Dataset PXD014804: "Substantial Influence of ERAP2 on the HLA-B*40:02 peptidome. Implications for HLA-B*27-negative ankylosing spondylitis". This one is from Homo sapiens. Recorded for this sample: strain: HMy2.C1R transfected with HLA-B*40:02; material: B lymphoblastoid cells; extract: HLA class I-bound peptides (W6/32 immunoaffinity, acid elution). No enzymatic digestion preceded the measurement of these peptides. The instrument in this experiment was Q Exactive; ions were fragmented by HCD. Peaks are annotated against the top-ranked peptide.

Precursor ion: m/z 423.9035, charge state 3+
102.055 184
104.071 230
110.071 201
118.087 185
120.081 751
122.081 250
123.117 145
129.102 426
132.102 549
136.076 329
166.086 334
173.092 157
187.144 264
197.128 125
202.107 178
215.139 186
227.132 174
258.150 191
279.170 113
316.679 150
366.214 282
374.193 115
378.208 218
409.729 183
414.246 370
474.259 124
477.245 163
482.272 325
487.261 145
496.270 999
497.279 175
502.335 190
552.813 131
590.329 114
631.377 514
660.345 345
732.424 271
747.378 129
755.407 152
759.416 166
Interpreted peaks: 102.06: imm(E), 110.07: imm(H), 120.08: imm(F), 166.09: y1, 258.15: b4 2+, 279.17: y2, 378.21: y6 2+, 414.25: b3, 477.25: internal-PLEH, 487.26: b8-H2O 2+, 496.27: b8 2+, 497.28: b4-H2O, 552.81: b9 2+, 590.33: internal-PLEHI, 755.41: y6
Peptide candidates:
  REKTPLEHIF, 0.90
Mods: none; Formula: C58H92N16O16; Precursor error: +0.7 ppm; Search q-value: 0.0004; Neutral mass: 1268.689 Da; Order not shown by the fragments: R1-K3, P5-H8